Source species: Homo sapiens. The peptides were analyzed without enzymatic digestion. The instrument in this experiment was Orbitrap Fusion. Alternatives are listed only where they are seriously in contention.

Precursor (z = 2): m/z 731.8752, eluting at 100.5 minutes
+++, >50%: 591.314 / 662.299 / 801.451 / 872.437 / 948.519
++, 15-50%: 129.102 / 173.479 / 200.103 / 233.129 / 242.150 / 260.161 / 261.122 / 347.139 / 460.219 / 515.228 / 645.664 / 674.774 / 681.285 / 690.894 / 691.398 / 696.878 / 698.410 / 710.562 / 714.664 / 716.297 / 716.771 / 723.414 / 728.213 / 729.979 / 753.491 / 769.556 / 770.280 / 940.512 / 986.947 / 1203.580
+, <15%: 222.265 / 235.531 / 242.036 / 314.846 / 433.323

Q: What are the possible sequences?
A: AQM(ox)PAFPLPYAQL
Confidence: 0.99

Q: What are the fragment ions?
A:
* 260.161 = y2+
* 591.314 = y5+
* 801.451 = y7+
* 948.519 = y8+
* 200.103 = b2+
* 347.139 = b3+
* 515.228 = b5+
* 662.299 = b6+
* 872.437 = b8+
* 1203.580 = b11+
* 242.150 = y2-H2O+
* 233.129 = PY-CO internal
* 261.122 = PY internal
* 460.219 = PYAQ internal

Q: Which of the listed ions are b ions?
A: b2, b3, b5, b6, b8 and b11.

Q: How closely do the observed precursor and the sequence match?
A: The deviation from the calculated m/z of 731.8736 is +2.2 ppm.